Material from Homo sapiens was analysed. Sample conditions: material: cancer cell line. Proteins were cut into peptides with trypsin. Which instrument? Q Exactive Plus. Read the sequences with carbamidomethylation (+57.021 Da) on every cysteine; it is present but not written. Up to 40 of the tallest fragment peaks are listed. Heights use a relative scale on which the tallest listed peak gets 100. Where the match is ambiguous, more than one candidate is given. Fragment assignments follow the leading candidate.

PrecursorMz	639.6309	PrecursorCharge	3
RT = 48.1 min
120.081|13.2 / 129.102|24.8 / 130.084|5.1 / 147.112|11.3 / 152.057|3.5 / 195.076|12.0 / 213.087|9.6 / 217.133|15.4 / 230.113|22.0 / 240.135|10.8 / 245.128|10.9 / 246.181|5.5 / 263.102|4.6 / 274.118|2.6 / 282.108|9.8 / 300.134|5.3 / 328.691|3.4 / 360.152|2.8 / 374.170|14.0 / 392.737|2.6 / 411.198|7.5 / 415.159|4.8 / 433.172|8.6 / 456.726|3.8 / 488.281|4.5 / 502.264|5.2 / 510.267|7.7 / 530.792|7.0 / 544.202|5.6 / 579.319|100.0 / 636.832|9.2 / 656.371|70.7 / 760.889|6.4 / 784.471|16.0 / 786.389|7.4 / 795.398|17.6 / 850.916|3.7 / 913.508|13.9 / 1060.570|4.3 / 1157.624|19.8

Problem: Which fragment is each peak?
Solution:
m/z 147.112: y1 +K
m/z 246.181: y2 +V
m/z 488.281: y4 +NQ
m/z 656.371: y6 +PA
m/z 328.691: y6²⁺
m/z 784.471: y7 +K
m/z 392.737: y7²⁺
m/z 913.508: y8 +E
m/z 1060.570: y9 +F
m/z 530.792: y9²⁺
m/z 1157.624: y10 +P
m/z 579.319: y10²⁺
m/z 636.832: y11²⁺ +D
m/z 760.889: y13²⁺ +TF
m/z 230.113: b2 +TQ
m/z 129.102: y1-H2O
m/z 130.084: y1-NH3
m/z 795.398: y14-H3PO4²⁺
m/z 213.087: b2-NH3
m/z 217.133: internal-PF-CO
m/z 245.128: internal-PF
m/z 263.102: internal-FD
m/z 360.152: internal-FDP
m/z 374.170: internal-PFE
m/z 411.198: internal-PANQ
m/z 502.264: internal-PFEK
m/z 510.267: internal-PANQV
m/z 120.081: immonium F

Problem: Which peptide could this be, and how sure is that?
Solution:
#1 TQS(ph)TFDPFEKPANQVK - 90%
#2 TQST(ph)FDPFEKPANQVK - 10%
The peaks do not settle the modification site.

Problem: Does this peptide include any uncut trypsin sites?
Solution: No site was missed.